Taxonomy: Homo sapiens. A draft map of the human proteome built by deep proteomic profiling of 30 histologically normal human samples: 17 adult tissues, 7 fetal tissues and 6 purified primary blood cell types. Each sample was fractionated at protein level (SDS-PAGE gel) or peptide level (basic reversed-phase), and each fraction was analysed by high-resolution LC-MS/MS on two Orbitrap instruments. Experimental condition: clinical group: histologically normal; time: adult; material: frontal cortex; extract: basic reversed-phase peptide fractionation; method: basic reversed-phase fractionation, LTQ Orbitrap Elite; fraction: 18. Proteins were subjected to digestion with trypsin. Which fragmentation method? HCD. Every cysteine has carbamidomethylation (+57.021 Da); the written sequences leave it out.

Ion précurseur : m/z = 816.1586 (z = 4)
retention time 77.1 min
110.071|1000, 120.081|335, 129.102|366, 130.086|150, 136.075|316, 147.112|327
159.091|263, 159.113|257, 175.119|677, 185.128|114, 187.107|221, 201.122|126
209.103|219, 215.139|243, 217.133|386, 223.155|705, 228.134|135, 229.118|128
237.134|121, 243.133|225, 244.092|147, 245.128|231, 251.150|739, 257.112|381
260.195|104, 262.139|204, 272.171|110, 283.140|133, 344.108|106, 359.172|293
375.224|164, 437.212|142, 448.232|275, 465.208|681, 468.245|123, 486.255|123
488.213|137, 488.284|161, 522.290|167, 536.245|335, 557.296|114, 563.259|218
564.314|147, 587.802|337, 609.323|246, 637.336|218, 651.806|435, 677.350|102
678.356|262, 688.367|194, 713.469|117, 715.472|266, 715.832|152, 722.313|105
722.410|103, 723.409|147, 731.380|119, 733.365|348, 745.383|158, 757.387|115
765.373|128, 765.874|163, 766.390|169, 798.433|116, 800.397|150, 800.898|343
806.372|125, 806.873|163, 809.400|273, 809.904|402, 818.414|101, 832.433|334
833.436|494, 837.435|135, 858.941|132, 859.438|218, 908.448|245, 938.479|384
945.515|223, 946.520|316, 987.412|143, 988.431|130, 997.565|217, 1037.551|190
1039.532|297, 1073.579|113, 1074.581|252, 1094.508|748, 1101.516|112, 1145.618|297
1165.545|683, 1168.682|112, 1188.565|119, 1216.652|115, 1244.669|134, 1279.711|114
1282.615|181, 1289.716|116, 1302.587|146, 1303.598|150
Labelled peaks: 110.071 H immonium | 251.150 b2 | 223.155 a2 | 809.904 b15-NH3^2+ | 938.479 b8 | 129.102 y1-H2O | 587.802 b10^2+ | 120.081 F immonium | 147.112 y1 | 136.075 Y immonium | 1039.532 y9 | 359.172 internal PFN | 809.400 b15-H2O^2+ | 678.356 b6 | 609.323 y5 | 637.336 b11^2+ | 859.438 b16-NH3^2+ | 262.139 y2 | 1037.551 b9 | 1282.615 y11 | 766.390 b14-NH3^2+ | 522.290 y4 | 375.224 y3 | 130.086 y1-NH3 | 723.409 y6 isotope | 564.314 b5 | 488.213 internal PFNE | 837.435 y7 | 858.941 b16-H2O^2+ | 731.380 b13^2+ | 722.410 y6 | 818.414 b15^2+
Possible peptides:
1. HIAELNPYVHVTSSSVPFNETTDLSFLDK picked at isotope +1 [0.90]
Formula: C147H222N36O48 | Theoretical neutral mass: 3259.6037 Da | Intensity explained: 37% | Bonds covered: 18 of 28 | Organism: Homo sapiens | Residues the ladder does not order: H1-I2, A3-L5, P7-Y8, T12-S13, V16-F18, N19-E20